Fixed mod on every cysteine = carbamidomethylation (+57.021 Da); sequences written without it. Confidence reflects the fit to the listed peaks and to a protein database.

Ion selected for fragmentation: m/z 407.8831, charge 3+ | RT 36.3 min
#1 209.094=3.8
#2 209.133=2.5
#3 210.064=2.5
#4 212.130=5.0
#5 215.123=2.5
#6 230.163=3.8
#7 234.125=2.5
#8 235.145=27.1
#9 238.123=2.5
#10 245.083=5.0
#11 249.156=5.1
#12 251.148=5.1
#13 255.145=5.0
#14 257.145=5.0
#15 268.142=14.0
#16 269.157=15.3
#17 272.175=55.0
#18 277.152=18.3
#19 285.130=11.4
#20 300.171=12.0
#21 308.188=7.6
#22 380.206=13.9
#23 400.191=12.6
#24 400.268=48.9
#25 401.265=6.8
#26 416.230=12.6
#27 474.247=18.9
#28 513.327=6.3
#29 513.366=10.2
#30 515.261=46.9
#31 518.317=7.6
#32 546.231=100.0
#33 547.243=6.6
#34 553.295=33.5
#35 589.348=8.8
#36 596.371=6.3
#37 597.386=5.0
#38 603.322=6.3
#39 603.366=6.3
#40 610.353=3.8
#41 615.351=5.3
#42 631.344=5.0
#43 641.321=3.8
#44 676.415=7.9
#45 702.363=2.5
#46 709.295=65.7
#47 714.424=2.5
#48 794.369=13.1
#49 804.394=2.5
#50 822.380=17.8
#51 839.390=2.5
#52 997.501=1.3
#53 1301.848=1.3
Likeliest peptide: (-17.03)-QRYDYLKPR (99%)
Monoisotopic mass: 1220.6302 Da | Error: -2.2 ppm | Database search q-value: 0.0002 | Residues whose order the peaks leave open: Q1-R2, Y3-D4, P8-R9
Explained peaks: 272.175 (y2), 400.268 (y3), 676.415 (y5), 268.142 (b2), 546.231 (b4), 709.295 (b5), 822.380 (b6), 255.145 (y2-NH3), 515.261 (b8-H2O^2)

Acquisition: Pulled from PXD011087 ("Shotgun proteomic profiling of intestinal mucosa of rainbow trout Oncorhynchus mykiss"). Sampled organism(s): Oncorhynchus mykiss. Conditions of this sample: material: posterior intestinal mucosa; treatment: Yersinia ruckeri biotype 2 (A7959-11) bath exposure; time: 3 days post exposure; extract: FASP tryptic digest. Protease for the digest: trypsin. Spectrometer: TripleTOF 5600.